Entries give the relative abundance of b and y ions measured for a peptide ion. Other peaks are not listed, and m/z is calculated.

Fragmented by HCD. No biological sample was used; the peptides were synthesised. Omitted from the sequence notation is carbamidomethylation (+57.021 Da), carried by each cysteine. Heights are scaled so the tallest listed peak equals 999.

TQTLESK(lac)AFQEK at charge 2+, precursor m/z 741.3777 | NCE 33
147.113 199 y1
230.114 999 b2
276.155 138 y2
331.161 380 b3
404.214 160 y3
551.282 389 y4
622.320 457 y5
822.436 200 y6
909.468 511 y7
1038.510 609 y8
1151.594 376 y9
1252.642 760 y10

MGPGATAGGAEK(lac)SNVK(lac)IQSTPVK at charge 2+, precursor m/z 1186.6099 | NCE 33
147.113 208 y1
246.181 73 y2
286.122 63 b3
343.143 100 b4
343.234 999 y3
414.181 289 b5
444.282 267 y4
515.228 105 b6
531.314 417 y5
586.265 89 b7
659.372 589 y6
771.345 117 b10
772.456 514 y7
972.572 492 y8
1015.497 95 b20++
1071.641 302 y9
1092.579 122 y21++
1100.504 84 b12
1185.684 245 y10
1272.716 628 y11
1400.647 99 b15
1472.832 412 y12
1601.875 309 y13
1672.912 163 y14
1729.933 252 y15
1786.954 507 y16
1857.992 205 y17
1959.039 110 y18

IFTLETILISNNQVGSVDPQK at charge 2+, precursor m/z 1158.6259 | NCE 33
147.113 67 y1
261.160 200 b2
275.171 58 y2
362.207 270 b3
372.224 999 y3
475.292 109 b4
487.251 319 y4
586.320 141 y5
593.297 22 y11++
604.334 68 b5
673.352 138 y6
705.382 108 b6
730.373 520 y7
818.466 124 b7
829.441 184 y8
931.550 67 b8
1071.543 125 y10
1185.586 145 y11
1272.618 636 y12
1385.702 313 y13
1498.786 298 y14
1611.870 81 y15
1712.918 61 y16